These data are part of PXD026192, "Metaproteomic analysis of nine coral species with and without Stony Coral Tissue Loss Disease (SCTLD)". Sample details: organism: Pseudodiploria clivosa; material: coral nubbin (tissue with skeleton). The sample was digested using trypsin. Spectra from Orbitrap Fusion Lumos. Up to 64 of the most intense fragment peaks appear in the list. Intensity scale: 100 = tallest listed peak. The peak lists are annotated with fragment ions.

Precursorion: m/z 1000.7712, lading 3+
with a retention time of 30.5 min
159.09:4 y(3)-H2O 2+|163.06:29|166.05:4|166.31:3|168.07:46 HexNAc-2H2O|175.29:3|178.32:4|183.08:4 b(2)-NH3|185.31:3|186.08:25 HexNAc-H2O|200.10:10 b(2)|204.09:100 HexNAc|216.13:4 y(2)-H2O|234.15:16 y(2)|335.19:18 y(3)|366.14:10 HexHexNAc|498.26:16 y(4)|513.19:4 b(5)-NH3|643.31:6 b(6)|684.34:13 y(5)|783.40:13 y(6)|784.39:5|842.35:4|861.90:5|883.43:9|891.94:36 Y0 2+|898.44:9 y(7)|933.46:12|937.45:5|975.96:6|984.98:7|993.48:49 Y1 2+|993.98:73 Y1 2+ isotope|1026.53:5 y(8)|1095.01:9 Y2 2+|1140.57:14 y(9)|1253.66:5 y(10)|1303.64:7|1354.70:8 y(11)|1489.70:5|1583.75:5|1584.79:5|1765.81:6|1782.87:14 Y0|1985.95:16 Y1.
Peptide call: AQN[Glycan:HexNAc2Hex5]DTINKDVWYTSK selected as M+1
Certainty: 90%
PTMs: an N-glycan of composition HexNAc2Hex5 on N3 | Elemental formula: C124H195N23O62 | Monoisotopic mass: 2998.2813 Da | Matched intensity: 81% | Bonds covered: 11 of 14 | Observed mass: 2999.292 Da (M+1 peak) | Order taken from the database: A1-Q2, N3-D4, S14-K15